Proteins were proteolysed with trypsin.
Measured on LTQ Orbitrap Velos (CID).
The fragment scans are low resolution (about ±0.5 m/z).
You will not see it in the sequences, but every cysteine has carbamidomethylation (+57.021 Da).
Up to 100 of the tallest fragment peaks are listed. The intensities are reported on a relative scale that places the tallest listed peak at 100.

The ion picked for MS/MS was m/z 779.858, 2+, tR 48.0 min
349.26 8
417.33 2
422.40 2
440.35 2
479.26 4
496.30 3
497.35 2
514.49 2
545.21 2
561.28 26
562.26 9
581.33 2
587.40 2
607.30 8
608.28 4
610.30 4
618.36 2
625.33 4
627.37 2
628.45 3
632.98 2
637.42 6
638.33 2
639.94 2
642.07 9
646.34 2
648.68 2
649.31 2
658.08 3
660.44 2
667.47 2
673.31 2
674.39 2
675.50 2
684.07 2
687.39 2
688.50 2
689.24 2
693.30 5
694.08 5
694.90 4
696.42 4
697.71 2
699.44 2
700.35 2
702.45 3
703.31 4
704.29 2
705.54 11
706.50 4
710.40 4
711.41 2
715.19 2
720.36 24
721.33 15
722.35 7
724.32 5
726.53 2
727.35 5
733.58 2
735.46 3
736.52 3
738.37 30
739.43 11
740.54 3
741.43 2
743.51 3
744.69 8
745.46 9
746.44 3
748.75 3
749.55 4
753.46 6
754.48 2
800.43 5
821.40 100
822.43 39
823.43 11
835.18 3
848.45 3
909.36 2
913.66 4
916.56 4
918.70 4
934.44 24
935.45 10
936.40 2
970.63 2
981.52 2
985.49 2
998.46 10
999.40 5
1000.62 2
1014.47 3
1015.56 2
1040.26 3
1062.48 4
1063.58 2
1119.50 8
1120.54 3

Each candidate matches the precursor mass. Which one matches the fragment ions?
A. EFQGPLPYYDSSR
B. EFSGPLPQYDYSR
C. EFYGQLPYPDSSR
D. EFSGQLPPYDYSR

EFYGQLPYPDSSR, listed as C. b and y ions with a match: 5 for A, 3 for B, 15 for C and 4 for D.

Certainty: 99%
Fragment annotation: y3 = 349.26; y5 = 561.28; y6 = 724.32; y7 = 821.40; y8 = 934.44; y9 = 1062.48; y10 = 1119.50; y11++ = 642.07; b5 = 625.33; b6 = 738.37; b8 = 998.46; y8-H2O = 916.56; b4-H2O = 479.26; b5-H2O = 607.30; b6-H2O = 720.36; a6 = 710.40; y5 M+1 = 562.26; b6 M+1 = 739.43; y7 M+1 = 822.43; y8 M+1 = 935.45; b8 M+1 = 999.40; y9 M+1 = 1063.58; y10 M+1 = 1120.54